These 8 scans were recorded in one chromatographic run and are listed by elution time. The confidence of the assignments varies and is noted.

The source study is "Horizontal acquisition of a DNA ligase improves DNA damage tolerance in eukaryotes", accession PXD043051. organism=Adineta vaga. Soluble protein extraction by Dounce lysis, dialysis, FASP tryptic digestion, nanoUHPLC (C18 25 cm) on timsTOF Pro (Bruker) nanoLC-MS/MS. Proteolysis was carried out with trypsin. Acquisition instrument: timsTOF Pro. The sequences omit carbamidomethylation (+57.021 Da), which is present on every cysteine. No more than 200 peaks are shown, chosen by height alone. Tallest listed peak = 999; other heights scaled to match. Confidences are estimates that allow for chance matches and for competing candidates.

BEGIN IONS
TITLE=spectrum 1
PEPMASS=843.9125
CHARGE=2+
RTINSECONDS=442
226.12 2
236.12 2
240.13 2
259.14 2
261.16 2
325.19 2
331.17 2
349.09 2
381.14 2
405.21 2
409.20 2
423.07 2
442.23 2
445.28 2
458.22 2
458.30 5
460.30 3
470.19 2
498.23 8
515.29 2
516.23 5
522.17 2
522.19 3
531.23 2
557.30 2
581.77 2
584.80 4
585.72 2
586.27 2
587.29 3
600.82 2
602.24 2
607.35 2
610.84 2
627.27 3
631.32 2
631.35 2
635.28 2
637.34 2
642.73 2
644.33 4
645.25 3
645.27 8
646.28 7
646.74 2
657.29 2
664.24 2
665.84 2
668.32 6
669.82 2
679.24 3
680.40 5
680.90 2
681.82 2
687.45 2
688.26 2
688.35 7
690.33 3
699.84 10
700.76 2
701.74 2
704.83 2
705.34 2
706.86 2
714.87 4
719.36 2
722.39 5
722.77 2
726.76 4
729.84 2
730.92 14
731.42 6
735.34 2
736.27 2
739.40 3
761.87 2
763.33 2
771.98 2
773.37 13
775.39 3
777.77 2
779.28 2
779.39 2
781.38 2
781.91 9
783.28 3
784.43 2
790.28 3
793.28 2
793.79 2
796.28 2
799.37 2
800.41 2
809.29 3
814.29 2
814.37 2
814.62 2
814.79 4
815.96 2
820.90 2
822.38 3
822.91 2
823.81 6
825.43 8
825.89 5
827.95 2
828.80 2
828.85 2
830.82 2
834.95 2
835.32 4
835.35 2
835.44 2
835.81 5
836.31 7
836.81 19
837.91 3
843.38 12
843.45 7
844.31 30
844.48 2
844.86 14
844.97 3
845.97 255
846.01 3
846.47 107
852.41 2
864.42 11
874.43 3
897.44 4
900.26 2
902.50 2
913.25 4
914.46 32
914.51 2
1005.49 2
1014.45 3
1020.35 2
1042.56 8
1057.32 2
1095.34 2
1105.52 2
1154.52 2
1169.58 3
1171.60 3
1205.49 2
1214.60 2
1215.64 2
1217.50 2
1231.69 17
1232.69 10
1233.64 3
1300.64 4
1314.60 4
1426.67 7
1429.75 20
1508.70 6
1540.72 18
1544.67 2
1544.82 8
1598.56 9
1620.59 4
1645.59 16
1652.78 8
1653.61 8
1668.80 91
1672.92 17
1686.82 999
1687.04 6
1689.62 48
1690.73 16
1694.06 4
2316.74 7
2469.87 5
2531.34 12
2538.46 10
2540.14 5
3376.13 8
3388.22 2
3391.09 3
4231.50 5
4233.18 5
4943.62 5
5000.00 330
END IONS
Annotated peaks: y4 = 445.28, y6 = 631.35, y7 = 688.35, y8^2 = 409.20, y9 = 914.46, y10 = 1042.56, y11 = 1171.60, y12 = 1300.64, y13^2 = 714.87, y14^2 = 779.39, b4 = 516.23, b5 = 645.27, b6 = 773.37, b10^2 = 586.27, b12^2 = 657.29, b13 = 1426.67, b14 = 1540.72, y9-NH3 = 897.44, b4-H2O = 498.23, b5-H2O = 627.27, b7-H2O = 852.41, b13-H2O^2 = 704.83, b14-H2O^2 = 761.87, prec = 1686.82, b5+i = 646.28, b13-H2O^2+i = 705.34
Top candidate: EEKEEKPEGDAALNK
Assignment confidence: 60%
Other contenders: none of these, probability 40%

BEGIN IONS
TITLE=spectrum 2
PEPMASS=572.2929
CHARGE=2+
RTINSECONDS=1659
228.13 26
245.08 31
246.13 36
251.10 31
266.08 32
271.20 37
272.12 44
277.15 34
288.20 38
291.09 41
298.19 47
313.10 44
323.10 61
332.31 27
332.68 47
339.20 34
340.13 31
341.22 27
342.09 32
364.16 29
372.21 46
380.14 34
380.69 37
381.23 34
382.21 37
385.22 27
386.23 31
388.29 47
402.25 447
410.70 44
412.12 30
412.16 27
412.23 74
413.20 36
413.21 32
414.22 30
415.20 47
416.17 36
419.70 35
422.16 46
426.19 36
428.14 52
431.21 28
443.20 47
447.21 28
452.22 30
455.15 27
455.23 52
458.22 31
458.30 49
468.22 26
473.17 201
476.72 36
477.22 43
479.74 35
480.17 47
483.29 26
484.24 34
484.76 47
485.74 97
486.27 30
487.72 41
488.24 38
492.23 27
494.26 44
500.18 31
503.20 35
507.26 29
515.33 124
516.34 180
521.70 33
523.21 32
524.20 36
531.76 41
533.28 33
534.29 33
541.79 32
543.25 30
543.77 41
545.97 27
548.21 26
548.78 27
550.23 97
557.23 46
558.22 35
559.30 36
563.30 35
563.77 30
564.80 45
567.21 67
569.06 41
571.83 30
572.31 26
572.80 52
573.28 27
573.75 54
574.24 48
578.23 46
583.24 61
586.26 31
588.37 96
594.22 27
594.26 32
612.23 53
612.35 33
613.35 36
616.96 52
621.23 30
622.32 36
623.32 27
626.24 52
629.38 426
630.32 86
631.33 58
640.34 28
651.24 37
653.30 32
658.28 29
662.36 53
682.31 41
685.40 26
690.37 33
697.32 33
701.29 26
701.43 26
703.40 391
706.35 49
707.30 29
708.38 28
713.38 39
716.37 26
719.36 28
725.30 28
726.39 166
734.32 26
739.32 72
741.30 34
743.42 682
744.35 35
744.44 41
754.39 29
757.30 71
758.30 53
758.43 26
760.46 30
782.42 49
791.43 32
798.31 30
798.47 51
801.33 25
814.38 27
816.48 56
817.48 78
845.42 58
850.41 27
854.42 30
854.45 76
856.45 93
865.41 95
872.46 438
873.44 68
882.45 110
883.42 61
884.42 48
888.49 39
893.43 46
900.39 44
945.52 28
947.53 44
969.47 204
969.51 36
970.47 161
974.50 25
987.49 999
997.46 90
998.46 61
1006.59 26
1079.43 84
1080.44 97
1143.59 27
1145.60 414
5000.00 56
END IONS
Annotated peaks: y2 = 288.20, y3 = 402.25, y4 = 515.33, y5 = 629.38, y6 = 743.42, y6^2 = 372.21, y7 = 872.46, y8 = 987.49, b3 = 272.12, b9 = 969.47, y3-NH3 = 385.22, y5-NH3 = 612.35, y6-NH3 = 726.39, y7-H2O = 854.45, y8-NH3^2 = 485.74, b6-NH3 = 612.23, internal NI = 228.13, internal DE = 245.08, internal INL = 341.22, b9+i = 970.47
Top candidate: GVDENNINLR
Assignment confidence: 99%
Molecular formula: C46H78N16O18; Order taken from the database: G1-V2

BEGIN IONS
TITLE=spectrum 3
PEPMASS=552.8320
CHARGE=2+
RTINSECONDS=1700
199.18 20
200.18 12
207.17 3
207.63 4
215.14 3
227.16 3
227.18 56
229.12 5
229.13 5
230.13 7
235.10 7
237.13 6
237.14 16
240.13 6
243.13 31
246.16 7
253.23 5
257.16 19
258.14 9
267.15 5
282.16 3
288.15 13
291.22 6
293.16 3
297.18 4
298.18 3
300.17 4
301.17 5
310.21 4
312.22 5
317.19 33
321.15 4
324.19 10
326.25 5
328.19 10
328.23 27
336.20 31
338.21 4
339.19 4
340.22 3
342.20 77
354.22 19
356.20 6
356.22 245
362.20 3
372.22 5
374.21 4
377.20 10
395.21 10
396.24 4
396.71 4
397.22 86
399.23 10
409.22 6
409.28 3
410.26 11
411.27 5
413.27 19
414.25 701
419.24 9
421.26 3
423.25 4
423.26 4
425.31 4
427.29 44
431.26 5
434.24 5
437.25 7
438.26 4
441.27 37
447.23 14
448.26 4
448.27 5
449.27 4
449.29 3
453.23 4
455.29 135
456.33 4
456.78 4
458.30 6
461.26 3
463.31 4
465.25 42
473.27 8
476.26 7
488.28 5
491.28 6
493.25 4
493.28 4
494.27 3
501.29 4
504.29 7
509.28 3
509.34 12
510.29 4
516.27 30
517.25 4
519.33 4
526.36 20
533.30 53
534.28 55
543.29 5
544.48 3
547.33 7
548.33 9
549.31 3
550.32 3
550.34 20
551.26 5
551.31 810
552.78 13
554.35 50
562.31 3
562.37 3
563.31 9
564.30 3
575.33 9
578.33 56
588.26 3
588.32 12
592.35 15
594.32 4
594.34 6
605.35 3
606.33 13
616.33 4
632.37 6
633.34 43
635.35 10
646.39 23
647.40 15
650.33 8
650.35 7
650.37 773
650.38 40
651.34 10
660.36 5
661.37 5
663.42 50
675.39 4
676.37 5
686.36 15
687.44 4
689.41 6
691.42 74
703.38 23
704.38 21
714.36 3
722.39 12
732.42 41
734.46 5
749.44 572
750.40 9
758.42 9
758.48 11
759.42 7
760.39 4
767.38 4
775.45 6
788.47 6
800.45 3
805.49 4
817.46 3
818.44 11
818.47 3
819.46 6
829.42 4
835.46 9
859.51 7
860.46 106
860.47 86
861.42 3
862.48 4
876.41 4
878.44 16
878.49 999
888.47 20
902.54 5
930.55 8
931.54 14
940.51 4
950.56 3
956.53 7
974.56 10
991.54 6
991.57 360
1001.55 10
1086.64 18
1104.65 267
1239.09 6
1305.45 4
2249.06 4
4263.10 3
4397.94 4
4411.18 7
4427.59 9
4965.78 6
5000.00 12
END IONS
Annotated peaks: y2 = 246.16, y3 = 317.19, y4 = 414.25, y6 = 650.37, y7 = 749.44, y8 = 878.49, y9 = 991.57, b2 = 227.18, b3 = 356.22, b4 = 455.29, b6 = 691.42, b7 = 788.47, b8 = 859.51, y2-NH3 = 229.13, y3-NH3 = 300.17, y4-H2O = 396.24, y4-NH3 = 397.22, y5-NH3 = 534.28, y7-NH3 = 732.42, y8-H2O = 860.47, b3-H2O = 338.21, b8-H2O^2 = 421.26, a2 = 199.18, a3 = 328.23, a4 = 427.29, a6 = 663.42, prec = 1104.65, internal LE-CO = 215.14, internal EV = 229.12, internal VH = 237.14, internal PAA = 240.13, internal LE = 243.13, internal LEV-H2O = 324.19, internal EVV = 328.19, internal VVH = 336.20, internal LEV = 342.20, internal HPAA = 377.20, internal LEVV = 441.27, internal EVVH = 465.25
Top candidate: LLEVVHPAAR
Assignment confidence: 99%
Molecular formula: C50H85N15O13; Order taken from the database: V5-H6, A9-R10

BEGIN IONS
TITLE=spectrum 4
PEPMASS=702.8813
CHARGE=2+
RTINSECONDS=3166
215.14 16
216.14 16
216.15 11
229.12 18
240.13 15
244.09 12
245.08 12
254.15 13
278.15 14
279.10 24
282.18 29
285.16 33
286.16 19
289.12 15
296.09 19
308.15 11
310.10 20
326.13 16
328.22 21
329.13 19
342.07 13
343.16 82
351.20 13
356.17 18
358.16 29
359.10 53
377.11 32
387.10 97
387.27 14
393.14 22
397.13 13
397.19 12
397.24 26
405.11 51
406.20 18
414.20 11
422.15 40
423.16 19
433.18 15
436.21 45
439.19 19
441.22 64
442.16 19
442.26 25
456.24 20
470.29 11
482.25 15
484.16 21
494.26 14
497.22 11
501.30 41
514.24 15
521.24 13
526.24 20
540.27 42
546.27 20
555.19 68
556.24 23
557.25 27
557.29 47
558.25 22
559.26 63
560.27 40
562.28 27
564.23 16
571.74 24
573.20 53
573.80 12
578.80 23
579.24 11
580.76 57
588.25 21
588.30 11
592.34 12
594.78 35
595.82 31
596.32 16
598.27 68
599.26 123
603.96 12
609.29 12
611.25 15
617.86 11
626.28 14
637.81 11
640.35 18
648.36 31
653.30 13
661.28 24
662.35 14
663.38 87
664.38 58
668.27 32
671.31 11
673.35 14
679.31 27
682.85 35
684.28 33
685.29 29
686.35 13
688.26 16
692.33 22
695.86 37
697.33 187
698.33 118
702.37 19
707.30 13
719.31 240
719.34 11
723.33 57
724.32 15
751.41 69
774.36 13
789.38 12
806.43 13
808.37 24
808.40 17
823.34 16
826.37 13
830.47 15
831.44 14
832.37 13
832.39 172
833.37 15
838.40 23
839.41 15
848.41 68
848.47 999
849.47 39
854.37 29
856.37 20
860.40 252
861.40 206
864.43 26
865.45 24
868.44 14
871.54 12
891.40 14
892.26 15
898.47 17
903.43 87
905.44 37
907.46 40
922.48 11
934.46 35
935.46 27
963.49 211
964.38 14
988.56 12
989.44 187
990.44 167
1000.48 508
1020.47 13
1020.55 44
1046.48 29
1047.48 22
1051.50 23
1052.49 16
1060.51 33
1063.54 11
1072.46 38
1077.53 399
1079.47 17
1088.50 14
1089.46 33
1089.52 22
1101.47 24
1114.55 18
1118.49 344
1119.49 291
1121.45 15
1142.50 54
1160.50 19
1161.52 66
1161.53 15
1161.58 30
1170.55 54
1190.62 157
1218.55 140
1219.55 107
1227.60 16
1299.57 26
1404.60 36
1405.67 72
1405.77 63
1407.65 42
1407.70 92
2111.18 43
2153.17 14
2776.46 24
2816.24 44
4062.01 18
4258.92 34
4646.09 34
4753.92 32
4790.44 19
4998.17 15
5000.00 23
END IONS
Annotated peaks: y3 = 387.27, y6 = 751.41, y7 = 848.47, y8 = 963.49, y8^2 = 482.25, y9 = 1077.53, y10 = 1190.62, y10^2 = 595.82, b2 = 215.14, b3 = 328.22, b4 = 442.26, b5 = 557.29, y7-NH3 = 831.44, y9-NH3 = 1060.51, b5-NH3 = 540.27, b9-H2O = 1000.48, b10-NH3 = 1114.55, internal IND = 343.16, internal LIND = 456.24, y10^2+i = 596.32, y7+i = 849.47
Top candidate: TLINDPSYNLVR
Assignment confidence: 90%
Molecular formula: C62H101N17O20; Order taken from the database: T1-L2, S7-N9, L10-R12
Probable second peptide in the scan: EDCPALYDYMK, 2+, precursor 702.80. Ions: b2 = 245.08, y2 = 278.15, b3 = 405.11, y3 = 441.22, y4 = 556.24, b5 = 573.20, y5 = 719.31, y6 = 832.39, y7 = 903.43, b8 = 964.38

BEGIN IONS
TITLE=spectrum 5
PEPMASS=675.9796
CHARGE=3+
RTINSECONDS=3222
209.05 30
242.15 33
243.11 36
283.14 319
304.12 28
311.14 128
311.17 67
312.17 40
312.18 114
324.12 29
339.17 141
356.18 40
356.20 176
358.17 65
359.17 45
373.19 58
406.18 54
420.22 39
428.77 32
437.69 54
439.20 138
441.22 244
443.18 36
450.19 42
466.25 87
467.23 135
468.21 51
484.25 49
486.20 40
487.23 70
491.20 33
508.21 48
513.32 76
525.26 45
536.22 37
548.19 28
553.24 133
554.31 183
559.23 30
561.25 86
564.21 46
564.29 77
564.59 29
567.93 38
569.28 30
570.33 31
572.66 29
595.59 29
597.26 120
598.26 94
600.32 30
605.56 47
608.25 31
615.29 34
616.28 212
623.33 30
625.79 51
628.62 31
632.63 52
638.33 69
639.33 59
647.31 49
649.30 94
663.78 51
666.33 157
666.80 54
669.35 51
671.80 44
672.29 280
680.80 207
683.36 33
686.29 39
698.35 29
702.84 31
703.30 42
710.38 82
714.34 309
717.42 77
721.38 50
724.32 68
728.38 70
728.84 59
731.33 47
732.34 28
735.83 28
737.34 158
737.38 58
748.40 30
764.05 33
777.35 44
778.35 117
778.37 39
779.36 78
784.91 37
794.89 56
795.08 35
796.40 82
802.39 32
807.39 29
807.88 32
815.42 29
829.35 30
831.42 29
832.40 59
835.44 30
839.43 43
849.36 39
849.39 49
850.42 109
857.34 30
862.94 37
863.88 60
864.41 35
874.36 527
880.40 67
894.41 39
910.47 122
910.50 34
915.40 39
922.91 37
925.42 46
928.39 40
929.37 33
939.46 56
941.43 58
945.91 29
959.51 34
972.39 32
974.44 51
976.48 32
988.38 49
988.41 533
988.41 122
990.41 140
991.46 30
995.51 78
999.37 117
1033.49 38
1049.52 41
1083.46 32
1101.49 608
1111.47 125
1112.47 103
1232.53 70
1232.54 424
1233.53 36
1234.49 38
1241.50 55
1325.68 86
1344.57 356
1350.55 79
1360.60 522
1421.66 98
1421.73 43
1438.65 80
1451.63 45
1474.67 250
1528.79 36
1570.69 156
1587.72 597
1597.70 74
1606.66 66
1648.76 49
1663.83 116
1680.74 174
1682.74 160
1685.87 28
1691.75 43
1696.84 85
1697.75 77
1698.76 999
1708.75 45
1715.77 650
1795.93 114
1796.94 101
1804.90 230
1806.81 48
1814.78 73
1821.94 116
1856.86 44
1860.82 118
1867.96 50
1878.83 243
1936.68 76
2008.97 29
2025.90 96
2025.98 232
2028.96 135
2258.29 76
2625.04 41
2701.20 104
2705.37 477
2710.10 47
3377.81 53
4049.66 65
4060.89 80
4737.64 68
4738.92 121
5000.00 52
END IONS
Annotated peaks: y2 = 312.18, y3 = 441.22, y4 = 554.31, y5 = 714.34, y6 = 874.36, y6^2 = 437.69, y7 = 988.41, y8 = 1101.49, y9 = 1232.53, y10 = 1360.60, y10^2 = 680.80, y11^2 = 737.34, y12 = 1587.72, y13 = 1715.77, y14 = 1878.83, b2 = 311.14, b3 = 439.20, b4 = 553.24, b5 = 666.33, b7 = 925.42, y6-NH3 = 857.34, y7-NH3^2 = 486.20, y10-H2O^2 = 671.80, y10-NH3^2 = 672.29, y11-NH3^2 = 728.84, y12-NH3 = 1570.69, y13-H2O = 1697.75, y13-NH3 = 1698.76, y13-H2O^2 = 849.39, y14-H2O = 1860.82, b4-NH3 = 536.22, b5-NH3 = 649.30, b6-NH3 = 777.35, a2 = 283.14, internal QN = 243.11, internal QNL = 356.20, internal MLN = 359.17, internal LQM = 373.19, internal YQN = 406.18, internal QNLQ = 484.25, internal NLQM = 487.23, internal LNCC = 548.19, y9+i = 1233.53
Top candidate: FYQNLQMLNCCIEHR
Assignment confidence: 99%
Molecular formula: C86H132N26O25S3; Order taken from the database: H14-R15

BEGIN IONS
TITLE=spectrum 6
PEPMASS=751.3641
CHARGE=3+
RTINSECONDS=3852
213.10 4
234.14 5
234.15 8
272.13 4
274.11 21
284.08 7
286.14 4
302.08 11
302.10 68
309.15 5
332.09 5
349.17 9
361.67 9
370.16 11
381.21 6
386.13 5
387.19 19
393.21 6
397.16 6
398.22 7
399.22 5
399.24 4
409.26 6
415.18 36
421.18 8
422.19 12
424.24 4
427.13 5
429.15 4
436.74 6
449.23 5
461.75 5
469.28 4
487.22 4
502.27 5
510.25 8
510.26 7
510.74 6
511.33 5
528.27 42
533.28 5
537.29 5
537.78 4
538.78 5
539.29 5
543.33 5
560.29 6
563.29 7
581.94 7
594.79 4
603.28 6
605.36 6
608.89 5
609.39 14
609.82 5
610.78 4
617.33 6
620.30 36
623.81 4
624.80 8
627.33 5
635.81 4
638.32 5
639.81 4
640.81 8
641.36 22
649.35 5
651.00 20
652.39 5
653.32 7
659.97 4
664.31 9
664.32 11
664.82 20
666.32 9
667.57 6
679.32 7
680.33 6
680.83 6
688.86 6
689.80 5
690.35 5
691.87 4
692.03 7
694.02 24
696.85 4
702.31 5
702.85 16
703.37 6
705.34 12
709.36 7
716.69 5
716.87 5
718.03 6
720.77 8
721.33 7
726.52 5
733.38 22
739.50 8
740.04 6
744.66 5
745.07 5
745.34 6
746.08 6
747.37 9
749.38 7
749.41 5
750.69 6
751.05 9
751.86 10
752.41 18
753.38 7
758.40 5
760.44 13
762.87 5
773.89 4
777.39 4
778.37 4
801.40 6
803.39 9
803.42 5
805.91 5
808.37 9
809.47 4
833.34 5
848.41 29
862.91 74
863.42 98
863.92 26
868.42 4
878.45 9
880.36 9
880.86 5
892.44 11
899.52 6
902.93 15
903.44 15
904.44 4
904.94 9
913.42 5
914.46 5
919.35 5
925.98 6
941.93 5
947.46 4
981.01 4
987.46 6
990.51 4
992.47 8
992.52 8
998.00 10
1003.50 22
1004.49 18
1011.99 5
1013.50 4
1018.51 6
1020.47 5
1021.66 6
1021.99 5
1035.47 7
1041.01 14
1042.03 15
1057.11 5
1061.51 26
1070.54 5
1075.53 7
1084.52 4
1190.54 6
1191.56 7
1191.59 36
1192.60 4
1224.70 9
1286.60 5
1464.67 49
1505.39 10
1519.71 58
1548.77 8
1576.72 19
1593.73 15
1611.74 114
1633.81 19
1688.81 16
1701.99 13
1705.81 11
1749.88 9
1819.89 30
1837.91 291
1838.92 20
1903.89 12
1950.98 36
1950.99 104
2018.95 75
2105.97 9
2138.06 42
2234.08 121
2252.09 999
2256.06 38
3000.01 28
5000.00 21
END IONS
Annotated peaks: y6 = 620.30, y9 = 947.46, y11 = 1061.51, y13^2 = 664.31, y14 = 1464.67, y15 = 1611.74, y16^2 = 862.91, y17 = 1837.91, b4 = 415.18, b5 = 528.27, b6 = 641.36, b10 = 1191.59, b11^2 = 624.80, b12^2 = 653.32, b17^2 = 902.93, b19 = 2018.95, b20 = 2105.97, y10-NH3 = 987.46, y15-H2O = 1593.73, y17-H2O = 1819.89, b5-H2O = 510.26, a4 = 387.19, prec = 2252.09, internal DVG = 272.13, internal LFH = 398.22, internal GEVI = 399.22, internal FHH = 422.19, y16^2+i = 863.42, y16^2+2i = 863.92, b17^2+i = 903.44, b10+i = 1192.60, y17+i = 1838.92
Top candidate: EGEVILFHHEGGIDVGDVDSK
Assignment confidence: 90%
Molecular formula: C98H150N26O35; Order taken from the database: E1-V4, H9-E10, I13-V15, G16-D17, V18-D19

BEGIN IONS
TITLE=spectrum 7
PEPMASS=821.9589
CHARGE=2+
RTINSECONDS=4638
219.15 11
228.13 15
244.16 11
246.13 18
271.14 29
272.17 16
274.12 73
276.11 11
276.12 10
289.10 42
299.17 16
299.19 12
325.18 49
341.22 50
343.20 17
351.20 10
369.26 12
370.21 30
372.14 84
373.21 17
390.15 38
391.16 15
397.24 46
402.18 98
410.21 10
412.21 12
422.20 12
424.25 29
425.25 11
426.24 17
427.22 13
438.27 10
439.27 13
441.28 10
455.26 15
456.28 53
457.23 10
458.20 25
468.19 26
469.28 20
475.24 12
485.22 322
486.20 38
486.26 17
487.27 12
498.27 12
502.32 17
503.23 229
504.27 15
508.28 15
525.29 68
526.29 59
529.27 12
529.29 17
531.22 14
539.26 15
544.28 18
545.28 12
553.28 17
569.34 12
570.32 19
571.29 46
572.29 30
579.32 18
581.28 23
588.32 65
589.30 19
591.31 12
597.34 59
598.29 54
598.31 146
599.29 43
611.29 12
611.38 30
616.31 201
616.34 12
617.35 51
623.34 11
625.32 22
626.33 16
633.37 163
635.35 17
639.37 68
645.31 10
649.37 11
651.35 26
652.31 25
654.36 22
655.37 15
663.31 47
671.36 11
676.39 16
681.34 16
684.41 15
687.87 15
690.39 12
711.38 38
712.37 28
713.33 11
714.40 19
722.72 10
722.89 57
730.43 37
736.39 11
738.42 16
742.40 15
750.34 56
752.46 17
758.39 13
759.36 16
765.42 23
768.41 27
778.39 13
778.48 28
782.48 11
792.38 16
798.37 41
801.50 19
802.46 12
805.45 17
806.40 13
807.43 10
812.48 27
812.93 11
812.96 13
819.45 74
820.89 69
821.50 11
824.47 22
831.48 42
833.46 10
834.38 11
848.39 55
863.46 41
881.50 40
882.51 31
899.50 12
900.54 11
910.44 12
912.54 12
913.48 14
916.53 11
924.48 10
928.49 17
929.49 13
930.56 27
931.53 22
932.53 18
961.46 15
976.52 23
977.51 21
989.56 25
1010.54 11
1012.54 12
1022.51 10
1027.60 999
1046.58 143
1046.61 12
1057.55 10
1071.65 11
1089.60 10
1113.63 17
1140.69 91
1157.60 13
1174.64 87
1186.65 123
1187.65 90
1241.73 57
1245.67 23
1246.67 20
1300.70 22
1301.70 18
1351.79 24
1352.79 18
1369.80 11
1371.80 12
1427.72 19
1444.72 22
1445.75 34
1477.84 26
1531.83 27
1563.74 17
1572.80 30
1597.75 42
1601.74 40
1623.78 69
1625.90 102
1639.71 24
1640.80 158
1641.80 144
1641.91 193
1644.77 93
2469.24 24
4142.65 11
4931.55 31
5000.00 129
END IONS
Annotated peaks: y5 = 633.37, y6 = 819.45, y8 = 989.56, y9 = 1046.58, y10 = 1174.64, y11 = 1245.67, y11^2 = 623.34, y14^2 = 722.89, b6 = 469.28, b7 = 597.34, b9 = 711.38, b10 = 824.47, b11 = 1010.54, y10-NH3 = 1157.60, b10-NH3 = 807.43, a6 = 441.28, a7 = 569.34, y11+i = 1246.67
Top candidate: VVAGAAQGGLWPTIFR
Assignment confidence: 90%
Molecular formula: C77H119N21O19; Order taken from the database: A3-A5, P12-R16

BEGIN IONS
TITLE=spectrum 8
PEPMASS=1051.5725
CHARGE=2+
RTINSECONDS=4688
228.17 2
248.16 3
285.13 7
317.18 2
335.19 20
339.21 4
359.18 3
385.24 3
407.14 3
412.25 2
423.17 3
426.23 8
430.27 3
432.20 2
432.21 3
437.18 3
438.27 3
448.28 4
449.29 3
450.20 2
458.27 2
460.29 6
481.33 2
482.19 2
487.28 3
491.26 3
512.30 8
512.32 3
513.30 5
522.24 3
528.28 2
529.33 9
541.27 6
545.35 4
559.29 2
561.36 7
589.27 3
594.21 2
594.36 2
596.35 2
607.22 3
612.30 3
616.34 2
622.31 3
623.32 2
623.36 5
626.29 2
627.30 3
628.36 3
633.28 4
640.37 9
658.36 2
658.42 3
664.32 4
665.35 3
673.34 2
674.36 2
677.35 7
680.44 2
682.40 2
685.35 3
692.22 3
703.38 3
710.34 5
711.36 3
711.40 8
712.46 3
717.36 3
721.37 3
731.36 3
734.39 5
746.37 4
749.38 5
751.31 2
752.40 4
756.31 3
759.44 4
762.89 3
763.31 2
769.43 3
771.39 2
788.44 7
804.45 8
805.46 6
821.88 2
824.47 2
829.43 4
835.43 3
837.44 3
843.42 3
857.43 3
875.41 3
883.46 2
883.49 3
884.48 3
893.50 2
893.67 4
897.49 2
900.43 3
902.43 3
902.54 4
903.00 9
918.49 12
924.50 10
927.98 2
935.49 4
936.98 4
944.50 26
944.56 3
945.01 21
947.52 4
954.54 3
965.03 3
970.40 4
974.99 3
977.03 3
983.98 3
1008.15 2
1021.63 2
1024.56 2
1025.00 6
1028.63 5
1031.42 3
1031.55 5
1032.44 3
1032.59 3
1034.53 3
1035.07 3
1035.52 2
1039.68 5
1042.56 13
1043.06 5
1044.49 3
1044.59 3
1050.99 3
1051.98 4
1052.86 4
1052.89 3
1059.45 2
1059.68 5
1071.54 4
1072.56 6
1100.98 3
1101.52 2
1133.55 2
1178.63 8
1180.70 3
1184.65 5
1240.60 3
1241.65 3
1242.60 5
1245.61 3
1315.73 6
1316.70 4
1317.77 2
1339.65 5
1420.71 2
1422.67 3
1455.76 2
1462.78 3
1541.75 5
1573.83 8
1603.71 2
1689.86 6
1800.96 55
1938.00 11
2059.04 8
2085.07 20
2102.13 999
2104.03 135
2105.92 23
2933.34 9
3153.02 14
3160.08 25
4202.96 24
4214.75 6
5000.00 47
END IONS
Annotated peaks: y2 = 248.16, y3 = 335.19, y4 = 448.28, y7 = 804.45, y8 = 918.49, y11^2 = 658.36, y12 = 1462.78, y15 = 1800.96, y16^2 = 944.50, b5 = 512.30, b6 = 640.37, b8 = 924.50, b10 = 1184.65, b13^2 = 771.39, b15^2 = 884.48, y3-H2O = 317.18, y4-H2O = 430.27, y16-H2O^2 = 935.49, b7-H2O = 769.43, b13-NH3^2 = 762.89, b17-H2O = 1938.00, prec-H2O^2 = 1042.56, prec = 2102.13, y7+i = 805.46, y16^2+i = 945.01, prec-H2O^2+i = 1043.06
Top candidate: TLSPIQFHFINQDLLSTK
Assignment confidence: 90%
Molecular formula: C97H152N24O28; Order taken from the database: T1-L2, P4-I5, F9-I10, Q12-D13, T17-K18